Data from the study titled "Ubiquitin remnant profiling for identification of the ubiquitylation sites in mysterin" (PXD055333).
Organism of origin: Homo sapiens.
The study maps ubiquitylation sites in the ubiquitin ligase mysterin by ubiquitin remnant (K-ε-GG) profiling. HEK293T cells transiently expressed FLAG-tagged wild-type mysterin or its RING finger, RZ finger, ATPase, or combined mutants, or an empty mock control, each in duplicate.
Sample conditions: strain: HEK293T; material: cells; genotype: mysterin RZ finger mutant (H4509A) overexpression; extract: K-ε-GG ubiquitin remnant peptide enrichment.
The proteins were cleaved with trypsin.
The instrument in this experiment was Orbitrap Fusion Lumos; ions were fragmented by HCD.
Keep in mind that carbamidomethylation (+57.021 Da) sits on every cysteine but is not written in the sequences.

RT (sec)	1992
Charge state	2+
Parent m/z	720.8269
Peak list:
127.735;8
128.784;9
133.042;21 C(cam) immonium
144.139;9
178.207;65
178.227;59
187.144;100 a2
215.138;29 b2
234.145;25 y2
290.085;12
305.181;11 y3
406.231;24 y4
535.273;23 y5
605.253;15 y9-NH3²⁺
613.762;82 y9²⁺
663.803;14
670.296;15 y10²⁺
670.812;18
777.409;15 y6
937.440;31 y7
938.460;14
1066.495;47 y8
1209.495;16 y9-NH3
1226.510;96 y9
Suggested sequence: TLCECK(gg)ETASK, firm
Precursor error: +0.5 ppm
Matched intensity: 73%
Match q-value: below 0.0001
Measured neutral mass: 1439.639 Da
Stretches of unproven order: S10-K11